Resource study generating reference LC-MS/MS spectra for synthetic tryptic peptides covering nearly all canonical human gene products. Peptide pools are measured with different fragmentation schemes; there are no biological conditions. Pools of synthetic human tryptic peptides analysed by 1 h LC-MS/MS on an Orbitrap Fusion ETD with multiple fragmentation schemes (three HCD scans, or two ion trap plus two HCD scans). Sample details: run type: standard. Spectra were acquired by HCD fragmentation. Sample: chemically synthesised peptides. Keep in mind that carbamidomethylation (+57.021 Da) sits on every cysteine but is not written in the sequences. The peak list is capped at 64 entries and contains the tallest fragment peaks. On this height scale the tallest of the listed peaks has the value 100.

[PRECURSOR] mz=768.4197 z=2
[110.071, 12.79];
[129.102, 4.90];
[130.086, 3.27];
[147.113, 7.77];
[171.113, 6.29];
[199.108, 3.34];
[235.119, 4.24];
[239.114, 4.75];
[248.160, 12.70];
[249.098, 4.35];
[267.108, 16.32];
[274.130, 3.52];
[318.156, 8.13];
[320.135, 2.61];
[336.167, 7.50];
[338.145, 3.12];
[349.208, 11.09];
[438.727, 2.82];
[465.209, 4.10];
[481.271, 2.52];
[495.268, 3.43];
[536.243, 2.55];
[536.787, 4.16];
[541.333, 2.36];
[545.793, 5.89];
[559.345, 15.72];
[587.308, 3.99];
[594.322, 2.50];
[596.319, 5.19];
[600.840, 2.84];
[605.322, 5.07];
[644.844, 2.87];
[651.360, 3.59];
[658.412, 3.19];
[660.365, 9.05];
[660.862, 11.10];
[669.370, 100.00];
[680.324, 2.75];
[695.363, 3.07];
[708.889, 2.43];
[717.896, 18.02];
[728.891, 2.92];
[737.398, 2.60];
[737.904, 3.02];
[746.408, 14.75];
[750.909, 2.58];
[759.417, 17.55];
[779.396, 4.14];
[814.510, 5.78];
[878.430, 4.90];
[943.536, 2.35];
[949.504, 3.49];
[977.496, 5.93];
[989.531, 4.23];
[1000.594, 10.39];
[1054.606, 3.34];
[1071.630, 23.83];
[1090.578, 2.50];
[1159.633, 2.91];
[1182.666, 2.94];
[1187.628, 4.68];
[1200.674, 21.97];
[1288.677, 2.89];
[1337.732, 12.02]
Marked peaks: y1 +K at 147.113; y2 +T at 248.160; y3 +T at 349.208; y5 +PL at 559.345; y6 +V at 658.412; y7 +R at 814.510; y8 +W at 1000.594; y9 +A at 1071.630; y10 +E at 1200.674; y10²⁺ at 600.840; y11 +H at 1337.732; y11²⁺ at 669.370; y12²⁺ +P at 717.896; b2 +TP at 199.108; b3 +H at 336.167; b4 +E at 465.209; b5 +A at 536.243; b7 +WR at 878.430; b8 +V at 977.496; b10 +PL at 1187.628; b10²⁺ at 594.322; b11 +T at 1288.677; b11²⁺ at 644.844; b12²⁺ +T at 695.363; y1-H2O at 129.102; y1-NH3 at 130.086; y5-H2O at 541.333; y9-NH3 at 1054.606; y10-H2O at 1182.666; y11-H2O²⁺ at 660.365; y11-NH3²⁺ at 660.862; y12-H2O²⁺ at 708.889; b3-H2O at 318.156; a2 at 171.113; a8 at 949.504; a10 at 1159.633; precursor-H2O²⁺ at 759.417; PH internal at 235.119; HE-CO internal at 239.114; HE-H2O internal at 249.098; HE internal at 267.108; HEA-H2O internal at 320.135; HEA internal at 338.145; H immonium at 110.071
Ranked matches:
- TPHEAWRVPLTTK [0.99]
Modifications: none | Calculated mass: 1534.8256 Da | Mass error: -0.5 ppm